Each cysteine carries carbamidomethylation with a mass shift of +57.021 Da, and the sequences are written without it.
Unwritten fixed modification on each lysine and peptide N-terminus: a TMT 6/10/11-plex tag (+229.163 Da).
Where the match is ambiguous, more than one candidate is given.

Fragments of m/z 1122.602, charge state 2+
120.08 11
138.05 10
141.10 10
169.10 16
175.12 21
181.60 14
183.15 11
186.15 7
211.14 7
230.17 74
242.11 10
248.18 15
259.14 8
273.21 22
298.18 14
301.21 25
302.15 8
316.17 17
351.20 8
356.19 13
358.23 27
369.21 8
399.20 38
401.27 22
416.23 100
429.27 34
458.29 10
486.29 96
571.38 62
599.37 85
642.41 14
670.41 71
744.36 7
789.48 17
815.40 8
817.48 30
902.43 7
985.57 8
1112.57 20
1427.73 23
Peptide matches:
1) AGAGLAFPAFPLSAAGAEPGSR, confident, 99%
Modified residues: only the fixed ones | Chemical formula: C99[13C]4H159N26[15N]O29 | Cleavages seen: 14 of 21 | Protein: D-ribitol-5-phosphate cytidylyltransferase (Crppa, Q5S6T3) | Organism: Rattus norvegicus | Order not fixed by the main ion series: P8-A9, P11-L12, A15-E18, P19-S21
Interpreted peaks:
mz,ion
120.08,imm. F
141.10,int(PA-CO)
169.10,int(PA)
175.12,y1
183.15,int(PL-CO)
211.14,int(PL)
230.17,cleaved tag
242.11,int(PGS)
273.21,a1
298.18,int(PLS)
301.21,b1
302.15,y3-NH3
316.17,int(AFP)
358.23,b2
369.21,int(PLSA)
399.20,y4-NH3
401.27,a3
416.23,y4
429.27,b3
458.29,a4
486.29,b4
571.38,a5
599.37,b5
642.41,a6
670.41,b6
744.36,y8
789.48,a7
815.40,y9
817.48,b7
902.43,y10
985.57,b9
1112.57,y12
1427.73,y15

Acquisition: Sample source (organism): Rattus norvegicus. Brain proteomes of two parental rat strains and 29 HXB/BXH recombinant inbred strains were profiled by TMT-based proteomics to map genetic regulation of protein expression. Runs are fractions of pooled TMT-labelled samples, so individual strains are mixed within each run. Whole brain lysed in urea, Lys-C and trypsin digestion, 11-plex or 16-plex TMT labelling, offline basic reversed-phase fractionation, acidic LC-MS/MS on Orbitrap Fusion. Conditions of this sample: material: whole brain. The peptides result from digestion with trypsin. Instrument and fragmentation method: Orbitrap Fusion, HCD.